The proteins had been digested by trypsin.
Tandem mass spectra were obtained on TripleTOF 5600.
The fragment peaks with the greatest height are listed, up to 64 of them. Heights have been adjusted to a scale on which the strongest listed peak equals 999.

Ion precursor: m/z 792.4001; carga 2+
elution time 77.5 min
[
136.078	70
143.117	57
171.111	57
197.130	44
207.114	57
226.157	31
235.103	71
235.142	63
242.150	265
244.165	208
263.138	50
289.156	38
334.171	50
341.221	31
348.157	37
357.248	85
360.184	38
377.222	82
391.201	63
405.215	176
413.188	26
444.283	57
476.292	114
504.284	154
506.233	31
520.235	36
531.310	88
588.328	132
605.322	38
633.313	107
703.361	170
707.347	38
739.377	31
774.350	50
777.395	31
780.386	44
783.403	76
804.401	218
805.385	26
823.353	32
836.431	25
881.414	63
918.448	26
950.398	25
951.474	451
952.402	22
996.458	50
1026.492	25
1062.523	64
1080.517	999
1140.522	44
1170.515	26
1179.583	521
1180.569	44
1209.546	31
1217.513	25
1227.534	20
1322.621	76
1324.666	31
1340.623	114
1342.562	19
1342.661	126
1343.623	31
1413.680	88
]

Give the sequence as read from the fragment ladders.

The uncharged mass of the precursor at m/z 792.4001 (2+) is 1582.786 Da.

y ions, from the C-terminus, starting at water plus a proton (19.018):
y2 244.165: +225.147 = a gap consistent with K + P
y3 357.248: +113.083 = L/I
y4 444.283: +87.035 = S
y5 531.310: +87.027 = S
y6 588.328: +57.018 = G
y7 703.361: +115.033 = D
y8 804.401: +101.040 = T
y9 951.474: +147.073 = F
y10 1080.517: +129.043 = E
y11 1179.583: +99.066 = V
y12 1342.661: +163.078 = Y
y13 1413.680: +71.019 = A
Remaining mass between the last y ion and MH+: 170.11 = a gap consistent with A + V, or G + L/I

Stepping through the b ions from the N-terminus, beginning from a proton (1.007):
b2 171.111: +170.104 = a gap consistent with A + V, or G + L/I
b3 242.150: +71.039 = A
b4 405.215: +163.065 = Y
b5 504.284: +99.069 = V
b6 633.313: +129.029 = E
b7 780.386: +147.073 = F
b9 996.458: +216.072 = a gap consistent with D + T, or E + S
b11 1140.522: +144.064 = a gap consistent with G + S
b13 1340.623: +200.101 = a gap consistent with L/I + S, or T + V
Beyond the last b ion, up to the whole peptide (MH+, less water): 225.16 = a gap consistent with K + P

Putting the steps together: <170.104>AYVEFTDGSSL<225.147>. This is not a full sequence. Mass does not tell L from I, so L stands for either.

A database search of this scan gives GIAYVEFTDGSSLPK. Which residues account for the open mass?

170.104: GI, 170.106 by calculation
225.147: PK, 225.148 by calculation
The peptide's calculated mass is 1582.788 Da.

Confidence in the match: 99%
Fragment ions:
imm. Y	136.078
a2	143.117
b2	171.111
int YV-CO	235.142
b3	242.150
y2	244.165
int YV	263.138
y3	357.248
b4	405.215
y4	444.283
b5	504.284
y5	531.310
y6	588.328
a6	605.322
b6	633.313
y7	703.361
y13(2+)	707.347
b7	780.386
precursor-H2O(2+)	783.403
y8	804.401
y9	951.474
b9	996.458
y10-H2O	1062.523
y10	1080.517
b11	1140.522
y11	1179.583
b12-H2O	1209.546
b12	1227.534
b13-H2O	1322.621
y12-H2O	1324.666
b13	1340.623
y12	1342.661
y13	1413.680